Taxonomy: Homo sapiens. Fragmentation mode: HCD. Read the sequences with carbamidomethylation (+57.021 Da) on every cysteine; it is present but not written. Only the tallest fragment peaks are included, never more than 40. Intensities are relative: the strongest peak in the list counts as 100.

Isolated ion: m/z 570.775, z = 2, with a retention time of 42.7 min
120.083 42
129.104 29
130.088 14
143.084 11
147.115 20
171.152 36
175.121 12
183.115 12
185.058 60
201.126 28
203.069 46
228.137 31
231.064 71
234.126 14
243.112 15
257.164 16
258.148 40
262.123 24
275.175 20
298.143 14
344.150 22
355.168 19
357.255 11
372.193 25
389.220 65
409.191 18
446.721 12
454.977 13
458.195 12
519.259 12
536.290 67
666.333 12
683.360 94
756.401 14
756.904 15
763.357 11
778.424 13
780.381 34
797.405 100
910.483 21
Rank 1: DDLNFFNQK 99%
PTMs: none
Molecular formula: C51H73N13O17
Taxon: Homo sapiens
Precursor neutral mass: 1139.535 Da
Fragment ions: immonium F = 120.083, y1-18 = 129.104, y1-17 = 130.088, y1 = 147.115, a2 = 203.069, internal LN = 228.137, b2 = 231.064, internal NF-28 = 234.126, internal NQ = 243.112, y2-18 = 257.164, y2-17 = 258.148, internal NF = 262.123, y2 = 275.175, b3 = 344.150, y3-17 = 372.193, y3 = 389.220, internal NFF = 409.191, b4 = 458.195, y4-17 = 519.259, y4 = 536.290, y5-17 = 666.333, y5 = 683.360, y6-17 = 780.381, y6 = 797.405, y7 = 910.483